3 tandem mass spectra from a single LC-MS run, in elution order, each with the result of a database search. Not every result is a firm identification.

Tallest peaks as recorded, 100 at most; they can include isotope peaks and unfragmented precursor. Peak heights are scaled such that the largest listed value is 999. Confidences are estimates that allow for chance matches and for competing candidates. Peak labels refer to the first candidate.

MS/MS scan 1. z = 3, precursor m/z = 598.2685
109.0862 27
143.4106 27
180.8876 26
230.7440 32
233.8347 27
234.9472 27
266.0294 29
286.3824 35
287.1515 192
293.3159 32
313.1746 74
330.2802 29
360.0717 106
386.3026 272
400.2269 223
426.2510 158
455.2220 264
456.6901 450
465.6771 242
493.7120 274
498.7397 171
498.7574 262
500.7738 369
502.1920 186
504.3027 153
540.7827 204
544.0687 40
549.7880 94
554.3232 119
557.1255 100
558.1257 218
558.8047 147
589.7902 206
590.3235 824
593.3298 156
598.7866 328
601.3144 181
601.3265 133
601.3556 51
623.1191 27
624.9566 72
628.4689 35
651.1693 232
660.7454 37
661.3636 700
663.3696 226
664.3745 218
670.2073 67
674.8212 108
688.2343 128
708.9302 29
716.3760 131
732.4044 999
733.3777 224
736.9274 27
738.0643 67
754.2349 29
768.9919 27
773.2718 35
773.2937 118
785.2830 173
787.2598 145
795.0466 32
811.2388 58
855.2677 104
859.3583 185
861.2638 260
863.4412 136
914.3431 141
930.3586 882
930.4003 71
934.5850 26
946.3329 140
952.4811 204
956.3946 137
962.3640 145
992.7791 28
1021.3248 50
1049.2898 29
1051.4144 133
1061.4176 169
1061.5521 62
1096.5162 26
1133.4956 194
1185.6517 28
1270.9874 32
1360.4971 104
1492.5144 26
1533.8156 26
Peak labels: y5 at 590.32 | y6 +A at 661.36 | y7 +A at 732.40 | y8 +M at 863.44 | b7 at 930.36 | b7^2 at 465.68 | b8 +M at 1061.42 | y5-NH3^2 at 287.15 | b12-NH3 at 1360.50
Best hit: NKLESDY[Phospho]MAASSQLR
Estimated confidence: 85%
Other candidates: none in contention
Measured neutral mass: 1791.784 Da

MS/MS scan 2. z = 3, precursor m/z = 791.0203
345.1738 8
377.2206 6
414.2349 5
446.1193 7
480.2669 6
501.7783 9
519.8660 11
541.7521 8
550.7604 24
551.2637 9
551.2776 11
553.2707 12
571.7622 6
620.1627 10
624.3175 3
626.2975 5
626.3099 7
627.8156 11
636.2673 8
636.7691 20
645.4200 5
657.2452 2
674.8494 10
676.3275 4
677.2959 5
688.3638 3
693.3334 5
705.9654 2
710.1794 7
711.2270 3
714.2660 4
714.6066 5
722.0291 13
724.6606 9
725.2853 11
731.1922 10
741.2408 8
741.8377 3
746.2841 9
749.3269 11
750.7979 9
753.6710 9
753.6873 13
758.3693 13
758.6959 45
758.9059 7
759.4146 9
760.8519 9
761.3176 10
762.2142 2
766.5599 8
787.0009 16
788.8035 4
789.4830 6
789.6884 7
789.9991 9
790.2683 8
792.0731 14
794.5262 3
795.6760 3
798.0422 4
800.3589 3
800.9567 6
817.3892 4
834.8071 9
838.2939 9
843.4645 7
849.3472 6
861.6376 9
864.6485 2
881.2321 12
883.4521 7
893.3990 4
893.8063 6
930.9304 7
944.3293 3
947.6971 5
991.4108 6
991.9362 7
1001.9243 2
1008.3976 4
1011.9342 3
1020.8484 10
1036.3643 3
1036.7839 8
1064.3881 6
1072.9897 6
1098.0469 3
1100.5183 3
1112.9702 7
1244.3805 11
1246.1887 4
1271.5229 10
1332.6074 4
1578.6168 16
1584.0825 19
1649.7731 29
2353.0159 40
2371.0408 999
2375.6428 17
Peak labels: y5 at 624.32 | y9 at 1100.52 | y9^2 at 550.76 | b3 +KSE at 345.17 | b10 at 1271.52 | b10^2 at 636.27 | b16^2 at 991.41 | b18^2 +QD at 1112.97 | y6-H3PO4 at 693.33 | y9-H3PO4^2 at 501.78 | y9-H2O^2 at 541.75 | y18-H3PO4^2 at 1072.99 | b14-H3PO4 at 1649.77 | precursor-H3PO4^3 at 758.37 | precursor at 2371.04 | y9^2 isotope at 551.26
Best hit: KSES[Phospho]PFRETEPLVS[Phospho]PHQDK
Estimated confidence: 40%
Other candidates: KS[Phospho]ESPFRETEPLVS[Phospho]PHQDK (15%); KSESPFRET[Phospho]EPLVS[Phospho]PHQDK (5%)
Measured neutral mass: 2370.039 Da

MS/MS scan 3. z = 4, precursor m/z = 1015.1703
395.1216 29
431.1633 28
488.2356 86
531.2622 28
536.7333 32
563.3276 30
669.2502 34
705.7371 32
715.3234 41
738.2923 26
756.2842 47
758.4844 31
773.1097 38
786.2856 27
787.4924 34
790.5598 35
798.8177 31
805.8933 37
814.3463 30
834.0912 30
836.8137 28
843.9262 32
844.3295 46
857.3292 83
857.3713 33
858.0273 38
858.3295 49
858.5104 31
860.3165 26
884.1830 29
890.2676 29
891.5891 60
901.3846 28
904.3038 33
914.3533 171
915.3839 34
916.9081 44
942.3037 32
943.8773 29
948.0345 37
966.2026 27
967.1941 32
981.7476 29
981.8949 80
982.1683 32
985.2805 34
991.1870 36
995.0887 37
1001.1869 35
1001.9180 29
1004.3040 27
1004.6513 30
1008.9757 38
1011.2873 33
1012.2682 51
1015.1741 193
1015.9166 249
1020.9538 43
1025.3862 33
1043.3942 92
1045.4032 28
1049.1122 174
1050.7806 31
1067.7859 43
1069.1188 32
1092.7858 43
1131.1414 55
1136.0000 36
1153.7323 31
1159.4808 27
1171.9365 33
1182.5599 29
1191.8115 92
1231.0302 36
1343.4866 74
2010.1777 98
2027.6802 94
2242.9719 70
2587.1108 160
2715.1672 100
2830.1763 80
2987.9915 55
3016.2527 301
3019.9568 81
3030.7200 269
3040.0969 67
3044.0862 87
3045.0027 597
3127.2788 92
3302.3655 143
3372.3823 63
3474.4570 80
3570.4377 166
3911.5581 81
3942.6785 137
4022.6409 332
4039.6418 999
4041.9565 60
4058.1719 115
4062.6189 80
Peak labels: y4 at 488.24 | y5 +T[Phospho] at 669.25 | y6 +S at 756.28 | y7 +T at 857.33 | y8 +G at 914.35 | y9 +E at 1043.39 | b6 at 715.32 | b9^2 +PME at 536.73 | b17^2 at 1020.95 | b19 +TT at 2242.97 | b22 +ESQ at 2587.11 | b23 +Q at 2715.17 | b28^3 at 1067.79 | b29 +T at 3302.37 | b31 +ST[Phospho] at 3570.44 | b34 +PED at 3911.56 | y9-H2O at 1025.39 | b27-NH3 at 3127.28 | b30-NH3 at 3372.38 | precursor^4 at 1015.17 | y7 isotope at 858.33
Best hit: KDDENIPMETEETHLEETTESQQNGEEGTST[Phospho]PEDK
Estimated confidence: 85%
Other candidates: none in contention
Measured neutral mass: 4056.652 Da

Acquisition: This sample is of Homo sapiens origin. Sample details: strain: HEK293T; material: cell lysate; extract: TiO2 phosphopeptide enrichment. Protease used: trypsin.